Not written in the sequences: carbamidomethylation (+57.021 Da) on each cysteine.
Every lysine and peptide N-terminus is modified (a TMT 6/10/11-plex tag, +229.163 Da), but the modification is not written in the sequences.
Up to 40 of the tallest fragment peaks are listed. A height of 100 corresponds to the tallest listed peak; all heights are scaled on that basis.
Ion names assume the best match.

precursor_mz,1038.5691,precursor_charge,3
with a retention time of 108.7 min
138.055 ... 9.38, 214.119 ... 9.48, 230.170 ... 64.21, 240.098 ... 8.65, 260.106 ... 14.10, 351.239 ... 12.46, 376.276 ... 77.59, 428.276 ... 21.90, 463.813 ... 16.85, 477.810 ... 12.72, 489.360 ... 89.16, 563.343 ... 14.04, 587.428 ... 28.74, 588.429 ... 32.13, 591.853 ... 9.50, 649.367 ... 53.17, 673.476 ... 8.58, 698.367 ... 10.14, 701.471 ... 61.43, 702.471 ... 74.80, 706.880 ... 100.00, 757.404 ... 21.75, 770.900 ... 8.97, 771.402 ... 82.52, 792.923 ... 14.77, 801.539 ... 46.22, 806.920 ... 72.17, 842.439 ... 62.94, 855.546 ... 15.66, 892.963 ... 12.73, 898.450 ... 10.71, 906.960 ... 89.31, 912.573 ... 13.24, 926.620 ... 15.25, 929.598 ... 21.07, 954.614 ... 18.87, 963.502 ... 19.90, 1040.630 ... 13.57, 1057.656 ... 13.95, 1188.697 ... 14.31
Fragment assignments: 376.276 = y1+, 489.360 = y2+, 588.429 = y3+, 702.471 = y4+, 801.539 = y5+, 929.598 = y6+, 1057.656 = y7+, 1188.697 = y8+, 587.428 = b1+, 701.471 = b2+, 351.239 = b2++, 855.546 = b4+, 428.276 = b4++, 954.614 = b5+, 477.810 = b5++, 563.343 = b7++, 591.853 = b8++, 649.367 = b9++, 706.880 = b10++, 771.402 = b11++, 806.920 = b12++, 842.439 = b13++, 906.960 = b14++, 963.502 = b15++, 912.573 = y6-NH3+, 1040.630 = y7-NH3+, 698.367 = b10-NH3++, 898.450 = b14-NH3++, 673.476 = a2+, 926.620 = a5+, 214.119 = internal VN, 260.106 = internal MQ, 230.170 = whole tag
Likeliest peptide: KNPGVGNGDDEAAELMQQVNVLK
Match confidence: very strong
Chemical formula: C125[13C]12H228N33[15N]3O43S
Theoretical neutral mass: 3112.6795 Da
Precursor error: +1.9 ppm
Explained intensity: 93%
Bonds covered: 20 of 22
Measured neutral mass: 3112.685 Da
Stretches of unproven order: P3-G4, G6-N7

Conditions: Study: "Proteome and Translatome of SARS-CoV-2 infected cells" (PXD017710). The biological source of the sample is Homo sapiens. Sample conditions: run type: fraction series; material: cells; fraction: 5. The proteins had been digested by trypsin. The instrument was Q Exactive HF, and the fragmentation method was HCD.